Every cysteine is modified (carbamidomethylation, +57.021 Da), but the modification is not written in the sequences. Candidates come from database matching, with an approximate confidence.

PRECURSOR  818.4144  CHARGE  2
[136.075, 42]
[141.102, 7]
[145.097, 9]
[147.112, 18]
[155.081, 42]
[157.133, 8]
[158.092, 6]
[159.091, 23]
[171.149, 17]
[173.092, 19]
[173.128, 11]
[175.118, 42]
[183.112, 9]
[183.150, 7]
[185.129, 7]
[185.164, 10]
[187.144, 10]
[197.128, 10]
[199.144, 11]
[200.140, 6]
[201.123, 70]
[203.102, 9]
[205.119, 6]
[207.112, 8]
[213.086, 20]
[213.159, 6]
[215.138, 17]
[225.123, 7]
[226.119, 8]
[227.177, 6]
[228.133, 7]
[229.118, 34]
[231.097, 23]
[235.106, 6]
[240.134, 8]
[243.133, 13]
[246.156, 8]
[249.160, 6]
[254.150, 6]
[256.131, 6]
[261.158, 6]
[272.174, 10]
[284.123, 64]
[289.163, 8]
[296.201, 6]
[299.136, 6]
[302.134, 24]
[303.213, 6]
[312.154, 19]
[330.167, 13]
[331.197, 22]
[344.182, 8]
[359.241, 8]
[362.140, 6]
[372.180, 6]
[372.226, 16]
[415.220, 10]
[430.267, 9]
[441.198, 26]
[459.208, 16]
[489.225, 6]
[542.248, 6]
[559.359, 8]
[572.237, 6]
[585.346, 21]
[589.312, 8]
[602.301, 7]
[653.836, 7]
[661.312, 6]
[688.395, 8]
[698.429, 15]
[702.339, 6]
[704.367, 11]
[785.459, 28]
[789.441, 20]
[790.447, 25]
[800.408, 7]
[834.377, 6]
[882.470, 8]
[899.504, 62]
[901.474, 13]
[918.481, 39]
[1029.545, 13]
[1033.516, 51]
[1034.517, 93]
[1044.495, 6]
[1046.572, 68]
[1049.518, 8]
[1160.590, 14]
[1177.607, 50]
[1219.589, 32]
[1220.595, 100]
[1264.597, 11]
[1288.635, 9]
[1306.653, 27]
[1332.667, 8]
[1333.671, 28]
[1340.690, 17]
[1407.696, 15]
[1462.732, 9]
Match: DLTEMFNSLGRPQK (confident)
Chemical formula: C70H114N20O23S
Calculated monoisotopic mass: 1634.8086 Da
Error: +3.4 ppm
Matched intensity: 34%
Bond coverage: 10 of 13
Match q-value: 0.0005
Order not fixed by the main ion series: D1-L2, G10-R11, P12-Q13
Fragment assignments: 147.112 -> y1, 372.226 -> y3, 585.346 -> y5, 698.429 -> y6, 785.459 -> y7, 899.504 -> y8, 1046.572 -> y9, 1177.607 -> y10, 589.312 -> y10 2+, 1306.653 -> y11, 653.836 -> y11 2+, 1407.696 -> y12, 229.118 -> b2, 330.167 -> b3, 459.208 -> b4, 1264.597 -> b11, 882.470 -> y8-NH3, 1029.545 -> y9-NH3, 1160.590 -> y10-NH3, 1288.635 -> y11-H2O, 312.154 -> b3-H2O, 441.198 -> b4-H2O, 572.237 -> b5-H2O, 201.123 -> a2, 344.182 -> int LTE, 362.140 -> int TEM

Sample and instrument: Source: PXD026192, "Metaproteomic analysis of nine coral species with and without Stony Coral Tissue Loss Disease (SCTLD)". Conditions of this sample: organism: Meandrina meandrites; material: coral nubbin (tissue with skeleton). Protease for the digest: trypsin. Mass spectrometer: Orbitrap Fusion Lumos.